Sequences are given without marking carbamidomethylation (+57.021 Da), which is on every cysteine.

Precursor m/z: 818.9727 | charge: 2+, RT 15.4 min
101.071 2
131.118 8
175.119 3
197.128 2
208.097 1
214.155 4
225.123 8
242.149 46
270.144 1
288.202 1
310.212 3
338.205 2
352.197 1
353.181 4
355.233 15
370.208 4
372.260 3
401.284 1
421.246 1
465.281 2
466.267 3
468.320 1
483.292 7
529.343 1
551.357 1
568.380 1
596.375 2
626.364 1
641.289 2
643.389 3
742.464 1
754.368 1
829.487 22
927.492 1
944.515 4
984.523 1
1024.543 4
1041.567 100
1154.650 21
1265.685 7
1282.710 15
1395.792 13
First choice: LQIQLPDSVNQLLR, 0.99
PTMs: none
Mass error: +0.0 ppm
Intensity explained: 91%
Bonds covered: 11 of 13
Measured neutral mass: 1635.931 Da
Order not shown by the fragments: L1-Q2, S8-V9
Peak assignments:
101.071 2 Imm-Q
131.118 8 n/a
175.119 3 y1+
197.128 2 n/a
208.097 1 n/a
214.155 4 a2+
225.123 8 b2-NH3+
242.149 46 b2+
270.144 1 n/a
288.202 1 y2+
310.212 3 n/a
338.205 2 b3-NH3+
352.197 1 n/a
353.181 4 n/a
355.233 15 b3+
370.208 4 int QIQ
372.260 3 n/a
401.284 1 y3+
421.246 1 n/a
465.281 2 b4-H2O+
466.267 3 b4-NH3+
468.320 1 n/a
483.292 7 b4+
529.343 1 y4+
551.357 1 n/a
568.380 1 a5+
596.375 2 b5+
626.364 1 y5-NH3+
641.289 2 int PDSVNQ
643.389 3 y5+
742.464 1 n/a
754.368 1 n/a
829.487 22 y7+
927.492 1 y8-NH3+
944.515 4 y8+
984.523 1 n/a
1024.543 4 y9-NH3+
1041.567 100 y9+
1154.650 21 y10+
1265.685 7 y11-NH3+
1282.710 15 y11+
1395.792 13 y12+

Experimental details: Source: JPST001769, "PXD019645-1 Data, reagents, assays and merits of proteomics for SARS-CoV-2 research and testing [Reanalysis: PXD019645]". The digesting enzyme was trypsin. Data were collected on Orbitrap Fusion Lumos.